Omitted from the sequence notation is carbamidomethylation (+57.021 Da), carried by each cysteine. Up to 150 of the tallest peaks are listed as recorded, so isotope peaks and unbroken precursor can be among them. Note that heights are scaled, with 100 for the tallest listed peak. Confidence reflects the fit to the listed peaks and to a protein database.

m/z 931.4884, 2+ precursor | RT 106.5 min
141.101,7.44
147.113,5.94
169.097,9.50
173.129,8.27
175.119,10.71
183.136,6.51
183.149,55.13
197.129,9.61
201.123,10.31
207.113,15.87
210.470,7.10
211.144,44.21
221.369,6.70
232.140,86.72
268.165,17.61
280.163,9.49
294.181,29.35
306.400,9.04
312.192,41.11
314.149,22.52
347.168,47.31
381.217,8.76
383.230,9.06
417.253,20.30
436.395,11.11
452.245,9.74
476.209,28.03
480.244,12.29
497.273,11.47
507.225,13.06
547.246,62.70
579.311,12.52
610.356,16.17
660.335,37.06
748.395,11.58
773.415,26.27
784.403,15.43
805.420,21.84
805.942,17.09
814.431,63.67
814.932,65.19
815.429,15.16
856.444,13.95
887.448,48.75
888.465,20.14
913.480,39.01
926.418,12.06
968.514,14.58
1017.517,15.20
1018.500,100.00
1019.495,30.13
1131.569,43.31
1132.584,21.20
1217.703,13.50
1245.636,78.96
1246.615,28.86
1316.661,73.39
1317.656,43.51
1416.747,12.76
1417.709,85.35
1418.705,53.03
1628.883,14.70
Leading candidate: FSPLTANLMNLLAEN[Deamidated]GR 99%
Modifications: deamidation on N15 | Molecular formula: C81H132N22O26S | Theoretical neutral mass: 1860.9404 Da | Error: +11.7 ppm | Observed mass: 1860.962 Da | Order not shown by the fragments: F1-S2, P3-L4, N7-L8, M9-N10
Fragment ions: [(175.119, "y1"), (232.140, "y2"), (347.168, "y3"), (476.209, "y4"), (547.246, "y5"), (660.335, "y6"), (773.415, "y7"), (1018.500, "y9"), (1245.636, "y11"), (1316.661, "y12"), (1417.709, "y13"), (814.431, "y15²⁺"), (805.420, "y15-H2O²⁺"), (314.149, "b3-H2O"), (207.113, "a2"), (183.149, "internal PL-CO"), (211.144, "internal PL"), (294.181, "internal PLT-H2O"), (312.192, "internal PLT"), (383.230, "internal PLTA"), (497.273, "internal PLTAN"), (610.356, "internal PLTANL"), (814.932, "y15²⁺ M+1"), (815.429, "y15²⁺ M+2"), (1019.495, "y9 M+1"), (1317.656, "y12 M+1"), (1418.705, "y13 M+1")]

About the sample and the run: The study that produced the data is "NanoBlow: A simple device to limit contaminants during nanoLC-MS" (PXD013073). Organism: Mus musculus. Whole mouse brain lysed in SDC, reduced/alkylated, trypsin digested, HLB-SPE cleanup; Easy-nLC 1000 with 7 cm C18-AQ column, 12 or 120 min gradients, Q Exactive positive mode, top-15 DDA HCD. Sample details: material: brain tryptic digest; dose: 100 ng peptide injected. Peptides were produced with trypsin as the protease. The peptide ions were fragmented by HCD; the mass spectrometer was Q Exactive.